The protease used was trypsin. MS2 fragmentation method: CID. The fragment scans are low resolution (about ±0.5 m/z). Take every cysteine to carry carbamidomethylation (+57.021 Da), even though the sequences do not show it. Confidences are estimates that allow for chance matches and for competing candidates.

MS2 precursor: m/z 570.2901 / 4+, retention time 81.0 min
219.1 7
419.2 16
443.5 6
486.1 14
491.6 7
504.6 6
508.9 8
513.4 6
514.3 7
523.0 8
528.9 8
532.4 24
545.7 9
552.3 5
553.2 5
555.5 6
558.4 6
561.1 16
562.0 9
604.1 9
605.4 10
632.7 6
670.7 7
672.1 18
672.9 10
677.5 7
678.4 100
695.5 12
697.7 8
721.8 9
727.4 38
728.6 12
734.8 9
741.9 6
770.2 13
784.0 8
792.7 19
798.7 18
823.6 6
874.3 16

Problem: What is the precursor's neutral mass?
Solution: 2277.131 Da, calculated as (m/z − 1.00728) × 4.

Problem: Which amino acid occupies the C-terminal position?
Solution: The residue is lysine (K).

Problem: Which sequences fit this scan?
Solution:
1) VFHRDDDTKLIDQYLTNGK, near certain, 99%

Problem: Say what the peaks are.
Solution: 219.1 -> a2; 419.2 -> y4; 443.5 -> b7^2; 486.1 -> b12^3; 514.3 -> y5-18; 528.9 -> b13^3; 532.4 -> y5; 605.4 -> b10-18^2; 632.7 -> y16^3; 677.5 -> y6-18; 678.4 -> y17^3; 695.5 -> y6; 697.7 -> y12^2; 727.4 -> y18^3; 770.2 -> b6; 792.7 -> b13^2; 823.6 -> y7; 874.3 -> b14^2

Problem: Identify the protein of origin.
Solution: Thioredoxin (ACR79_12645, W8UWE2), residues 86 to 104 (other genes whose proteins hold it: 5).

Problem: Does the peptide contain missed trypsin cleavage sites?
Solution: The missed-cleavage count is 2, with no cut after R4 and K9.

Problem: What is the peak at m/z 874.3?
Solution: The identity of the m/z 874.3 peak is b14^2: the first 14 residues (VFHRDDDTKLIDQY), charge 2+.

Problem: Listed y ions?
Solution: y4, y5, y6, y7, y12, y16, y17 and y18.